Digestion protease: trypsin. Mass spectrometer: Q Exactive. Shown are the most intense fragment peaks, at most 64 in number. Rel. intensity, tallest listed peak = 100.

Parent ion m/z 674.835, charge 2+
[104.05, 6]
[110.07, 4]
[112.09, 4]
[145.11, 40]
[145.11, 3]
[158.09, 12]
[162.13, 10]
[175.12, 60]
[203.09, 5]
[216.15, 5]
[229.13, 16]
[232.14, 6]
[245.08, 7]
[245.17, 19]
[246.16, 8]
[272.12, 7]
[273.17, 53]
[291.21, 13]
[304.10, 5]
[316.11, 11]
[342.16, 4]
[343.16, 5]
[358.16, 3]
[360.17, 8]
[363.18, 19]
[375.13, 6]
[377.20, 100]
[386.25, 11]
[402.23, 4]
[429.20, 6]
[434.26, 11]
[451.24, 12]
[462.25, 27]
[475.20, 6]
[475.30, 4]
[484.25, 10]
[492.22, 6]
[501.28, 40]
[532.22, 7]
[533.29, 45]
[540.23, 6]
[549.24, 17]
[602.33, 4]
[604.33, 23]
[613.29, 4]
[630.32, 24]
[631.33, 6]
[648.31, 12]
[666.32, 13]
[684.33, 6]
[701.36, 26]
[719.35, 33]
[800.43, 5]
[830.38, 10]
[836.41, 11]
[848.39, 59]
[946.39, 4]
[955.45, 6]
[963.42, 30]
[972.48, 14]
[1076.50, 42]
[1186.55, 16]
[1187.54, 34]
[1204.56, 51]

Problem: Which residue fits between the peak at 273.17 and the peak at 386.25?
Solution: Observed 113.08, residue mass 113.08, matched to leucine or isoleucine (L/I).

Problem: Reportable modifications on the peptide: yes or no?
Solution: Yes. Modification list: an iTRAQ 4-plex tag on the N-terminus and deamidation on N8.

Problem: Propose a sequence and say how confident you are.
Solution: [+144.1021]-QLDEAVGN[+0.9840]MAR
Estimated confidence: 99%

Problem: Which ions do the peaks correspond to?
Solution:
immonium M: 104.05
immonium R-NH3: 112.09
tag ion: 145.11
y1-NH3: 158.09
y1: 175.12
int. MA: 203.09
y2-NH3: 229.13
int. DE: 245.08
a1: 245.17
y2: 246.16
int. VGN[+0.9840]: 272.12
b1: 273.17
int. GN[+0.9840]M: 304.10
int. DEA: 316.11
int. AVGN[+0.9840]: 343.16
int. LDE: 358.16
y3-NH3: 360.17
int. GN[+0.9840]MA: 375.13
y3: 377.20
b2: 386.25
int. LDEA: 429.20
y4-NH3: 475.20
b3-NH3: 484.25
y4: 492.22
b3: 501.28
y5-NH3: 532.22
y5: 549.24
a4: 602.33
b4-NH3: 613.29
b4: 630.32
y6: 648.31
precursor-NH3++: 666.32
b5-NH3: 684.33
b5: 701.36
y7: 719.35
b6: 800.43
y8-H2O: 830.38
y8: 848.39
y9-NH3: 946.39
b8-NH3: 955.45
y9: 963.42
b8: 972.48
y10: 1076.50

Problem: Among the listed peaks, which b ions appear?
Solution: b1, b2, b3, b4, b5, b6 and b8.

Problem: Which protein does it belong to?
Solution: A-kinase anchor protein 4 (Akap4, Q60662), residues 828 to 838 (other genes whose proteins hold it: 1).

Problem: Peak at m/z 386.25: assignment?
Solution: m/z 386.25 is identified as b2, representing the first 2 residues (QL), charge 1+.

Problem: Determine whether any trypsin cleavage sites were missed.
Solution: None were missed.